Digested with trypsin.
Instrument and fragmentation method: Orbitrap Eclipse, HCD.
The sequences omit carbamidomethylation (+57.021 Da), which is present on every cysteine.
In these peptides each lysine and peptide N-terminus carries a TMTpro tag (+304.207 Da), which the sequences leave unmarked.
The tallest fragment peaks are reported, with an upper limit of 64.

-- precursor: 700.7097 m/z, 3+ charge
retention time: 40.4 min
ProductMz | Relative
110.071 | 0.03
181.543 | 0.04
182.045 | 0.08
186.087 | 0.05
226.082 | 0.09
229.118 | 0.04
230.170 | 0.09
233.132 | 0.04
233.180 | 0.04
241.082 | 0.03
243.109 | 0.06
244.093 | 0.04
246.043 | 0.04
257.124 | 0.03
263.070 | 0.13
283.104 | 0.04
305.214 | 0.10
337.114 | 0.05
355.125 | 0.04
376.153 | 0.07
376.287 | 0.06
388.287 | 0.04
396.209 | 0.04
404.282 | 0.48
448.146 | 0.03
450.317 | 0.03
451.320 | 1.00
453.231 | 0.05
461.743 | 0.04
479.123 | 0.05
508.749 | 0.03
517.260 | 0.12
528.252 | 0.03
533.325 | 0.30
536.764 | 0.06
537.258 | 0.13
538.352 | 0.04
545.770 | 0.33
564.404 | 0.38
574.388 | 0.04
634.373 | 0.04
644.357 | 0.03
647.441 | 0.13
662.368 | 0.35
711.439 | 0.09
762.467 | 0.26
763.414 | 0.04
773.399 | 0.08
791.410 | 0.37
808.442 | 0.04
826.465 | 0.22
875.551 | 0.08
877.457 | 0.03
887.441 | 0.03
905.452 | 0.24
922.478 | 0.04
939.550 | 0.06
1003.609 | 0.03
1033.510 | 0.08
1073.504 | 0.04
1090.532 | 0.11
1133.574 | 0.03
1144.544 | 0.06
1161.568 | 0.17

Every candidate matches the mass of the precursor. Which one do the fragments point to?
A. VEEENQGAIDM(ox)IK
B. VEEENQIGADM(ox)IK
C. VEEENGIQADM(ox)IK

Answer: A
Matched b and y ion counts: 13 for A, 10 for B and 9 for C.

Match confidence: 99%
Peak labels:
  451.32 y1
  404.28 b1
  564.40 y2
  791.41 b4
  662.37 b3
  533.33 b2
  762.47 y4-CH4SO
  905.45 b5
  826.47 y4
  1161.57 b8
  647.44 y3-CH4SO
  263.07 int(DM(ox))
  1090.53 b7
  305.21 cleaved tag
  711.44 y3
  226.08 int(EN-H2O)
  1033.51 b6
  875.55 y5-CH4SO
  773.40 b4-H2O
  376.15 int(IDM(ox))
  1144.54 b8-NH3
  243.11 int(NQ)
  939.55 y5
  376.29 a1
  186.09 int(QG)
  229.12 int(ID)
  763.41 a4
  634.37 a3
  244.09 int(EN)
  1073.50 b7-NH3
  887.44 b5-H2O
  644.36 b3-H2O
  1133.57 a8
  1003.61 y7-CH4SO
  257.12 int(QGA)
  877.46 a5